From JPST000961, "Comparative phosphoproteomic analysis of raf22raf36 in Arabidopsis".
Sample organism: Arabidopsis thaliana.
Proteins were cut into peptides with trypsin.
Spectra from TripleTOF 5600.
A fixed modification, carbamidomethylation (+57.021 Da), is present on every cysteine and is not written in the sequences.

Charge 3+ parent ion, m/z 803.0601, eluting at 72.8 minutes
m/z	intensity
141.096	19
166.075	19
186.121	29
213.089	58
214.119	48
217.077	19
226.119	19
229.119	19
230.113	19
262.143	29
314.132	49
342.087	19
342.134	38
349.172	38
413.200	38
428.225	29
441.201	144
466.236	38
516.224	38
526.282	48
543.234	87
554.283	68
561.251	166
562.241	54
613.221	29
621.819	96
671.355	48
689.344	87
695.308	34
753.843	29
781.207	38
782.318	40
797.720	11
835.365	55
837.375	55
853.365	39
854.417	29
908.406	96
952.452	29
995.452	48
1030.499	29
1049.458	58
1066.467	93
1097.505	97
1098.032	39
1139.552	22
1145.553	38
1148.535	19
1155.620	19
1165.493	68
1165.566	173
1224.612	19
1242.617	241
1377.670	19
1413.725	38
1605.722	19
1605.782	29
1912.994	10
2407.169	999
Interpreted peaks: 186.121 a2, 214.119 b2, 230.113 int. ASA, 262.143 y2, 349.172 y3, 441.201 int. VPDE, 543.234 y5-H2O, 554.283 int. PDEVI, 561.251 y5, 621.819 y11^2+, 671.355 y12^2+, 689.344 y6, 753.843 b14^2+, 837.375 b7, 854.417 y16^2+, 908.406 b8, 995.452 b9, 1049.458 b10-NH3, 1066.467 b10, 1145.553 y10, 1148.535 b11-NH3, 1165.566 b11, 1224.612 y11-H2O, 1242.617 y11, 1605.722 b15, 2407.169 p
ID: NVEDELHASAVPDEVIKPDSDK [0.99]
Chemical formula: C102H163N27O40
Precursor error: +1.4 ppm
Intensity explained: 71%
Bonds covered: 14 of 21
Measured neutral mass: 2406.158 Da
Order not shown by the fragments: N1-V2, E3-L6, D13-E14, P18-D19, D21-K22